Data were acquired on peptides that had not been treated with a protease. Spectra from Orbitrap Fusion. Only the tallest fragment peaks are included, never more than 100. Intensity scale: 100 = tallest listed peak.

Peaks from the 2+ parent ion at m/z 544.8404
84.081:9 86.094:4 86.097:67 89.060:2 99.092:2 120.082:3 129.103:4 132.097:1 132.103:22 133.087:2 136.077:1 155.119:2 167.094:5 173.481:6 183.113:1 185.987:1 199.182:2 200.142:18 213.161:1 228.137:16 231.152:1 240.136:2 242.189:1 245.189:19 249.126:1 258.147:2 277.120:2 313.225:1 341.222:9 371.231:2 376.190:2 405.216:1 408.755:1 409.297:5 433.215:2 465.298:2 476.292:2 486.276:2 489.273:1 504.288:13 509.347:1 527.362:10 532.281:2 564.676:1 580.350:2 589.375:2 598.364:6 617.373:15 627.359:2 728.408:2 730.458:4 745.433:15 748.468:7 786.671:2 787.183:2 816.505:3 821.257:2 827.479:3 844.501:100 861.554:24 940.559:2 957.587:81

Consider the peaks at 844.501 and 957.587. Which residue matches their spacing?
For a gap of 113.086, the match is leucine or isoleucine (L/I), with residue mass 113.084.

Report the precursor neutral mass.
The neutral mass is 1087.666 Da, from (m/z − 1.00728) × 2.

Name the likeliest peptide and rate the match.
NLIKEFVII [99%]

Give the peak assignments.
K-17 immonium (84.081) | L/I immonium (86.097) | F immonium (120.082) | y1 (132.103) | a2 (200.142) | internal VI (213.161) | b2 (228.137) | internal KE-18 (240.136) | internal IK (242.189) | y2 (245.189) | internal EF-28 (249.126) | internal KE (258.147) | internal EF (277.120) | a3 (313.225) | b3 (341.222) | internal IKE (371.231) | internal EFV (376.190) | internal KEF (405.216) | internal EFVI (489.273) | internal KEFV (504.288) | b5-18 (580.350) | b5 (598.364) | b6-17 (728.408) | y6-18 (730.458) | b6 (745.433) | y6 (748.468) | a7 (816.505) | b7-17 (827.479) | b7 (844.501) | y7 (861.554) | b8-17 (940.559) | b8 (957.587)

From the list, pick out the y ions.
y1, y2, y6 and y7.

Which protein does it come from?
M-phase inducer phosphatase 1 (CDC25A, P30304), residues 375 to 383.

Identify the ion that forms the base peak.
The ion b7 gives the peak at m/z 844.501; it corresponds to the first 7 residues (NLIKEFV), charge 1+.

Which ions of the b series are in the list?
b2, b3, b5, b6, b7 and b8.